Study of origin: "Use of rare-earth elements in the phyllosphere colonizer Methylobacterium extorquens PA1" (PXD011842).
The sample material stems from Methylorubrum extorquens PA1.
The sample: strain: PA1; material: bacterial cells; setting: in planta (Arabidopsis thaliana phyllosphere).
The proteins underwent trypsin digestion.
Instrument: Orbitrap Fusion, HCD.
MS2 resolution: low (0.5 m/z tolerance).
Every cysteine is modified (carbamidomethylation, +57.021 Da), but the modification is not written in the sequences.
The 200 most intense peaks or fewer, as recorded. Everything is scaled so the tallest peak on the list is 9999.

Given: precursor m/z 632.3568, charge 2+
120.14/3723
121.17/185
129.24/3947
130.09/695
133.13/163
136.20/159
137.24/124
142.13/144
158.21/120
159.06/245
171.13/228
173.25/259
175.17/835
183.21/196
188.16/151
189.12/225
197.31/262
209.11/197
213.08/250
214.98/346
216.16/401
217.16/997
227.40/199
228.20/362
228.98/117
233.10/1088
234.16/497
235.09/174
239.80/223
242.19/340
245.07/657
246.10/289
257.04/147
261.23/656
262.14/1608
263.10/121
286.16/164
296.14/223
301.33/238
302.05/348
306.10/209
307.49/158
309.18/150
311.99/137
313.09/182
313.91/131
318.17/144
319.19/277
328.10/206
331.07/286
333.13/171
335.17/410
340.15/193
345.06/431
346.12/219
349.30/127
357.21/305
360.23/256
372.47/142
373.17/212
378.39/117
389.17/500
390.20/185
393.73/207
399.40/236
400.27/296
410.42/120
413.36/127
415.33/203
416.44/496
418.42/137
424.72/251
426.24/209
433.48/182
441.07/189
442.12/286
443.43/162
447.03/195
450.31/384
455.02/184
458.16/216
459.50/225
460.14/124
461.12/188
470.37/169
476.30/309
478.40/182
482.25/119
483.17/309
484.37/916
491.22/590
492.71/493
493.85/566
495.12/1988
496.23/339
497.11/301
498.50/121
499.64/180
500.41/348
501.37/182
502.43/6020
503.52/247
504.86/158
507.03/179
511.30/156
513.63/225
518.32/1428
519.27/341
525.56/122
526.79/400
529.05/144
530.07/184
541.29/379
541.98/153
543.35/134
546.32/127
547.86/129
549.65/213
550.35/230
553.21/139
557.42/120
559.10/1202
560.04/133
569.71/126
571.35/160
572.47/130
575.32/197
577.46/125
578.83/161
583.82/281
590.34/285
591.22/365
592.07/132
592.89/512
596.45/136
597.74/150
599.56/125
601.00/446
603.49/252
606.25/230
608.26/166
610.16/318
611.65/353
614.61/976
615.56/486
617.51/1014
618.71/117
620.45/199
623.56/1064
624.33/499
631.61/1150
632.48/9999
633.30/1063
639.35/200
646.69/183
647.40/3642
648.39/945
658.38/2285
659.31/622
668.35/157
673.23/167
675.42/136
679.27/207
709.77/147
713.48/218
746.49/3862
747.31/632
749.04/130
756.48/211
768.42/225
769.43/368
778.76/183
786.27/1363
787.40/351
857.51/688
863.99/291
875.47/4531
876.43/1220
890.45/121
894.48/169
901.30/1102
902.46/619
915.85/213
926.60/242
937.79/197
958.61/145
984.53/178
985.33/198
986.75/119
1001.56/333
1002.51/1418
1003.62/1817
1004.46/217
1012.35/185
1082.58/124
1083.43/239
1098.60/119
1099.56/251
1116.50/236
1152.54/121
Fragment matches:
m/z 175.17: y1
m/z 491.22: y4
m/z 590.34: y5
m/z 647.40: y6
m/z 746.49: y7
m/z 875.47: y8
m/z 1003.62: y9
m/z 502.43: y9^2+
m/z 559.10: y10^2+
m/z 261.23: b2
m/z 389.17: b3
m/z 518.32: b4
m/z 617.51: b5
m/z 756.48: b7-NH3
m/z 233.10: a2
m/z 623.56: precursor-H2O^2+
m/z 519.27: b4 M+1
m/z 618.71: b5 M+1
m/z 648.39: y6 M+1
m/z 747.31: y7 M+1
m/z 876.43: y8 M+1
m/z 1004.46: y9 M+1
Sequence: FLKEVGVTSQR (95%)
Elemental formula: C56H94N16O17
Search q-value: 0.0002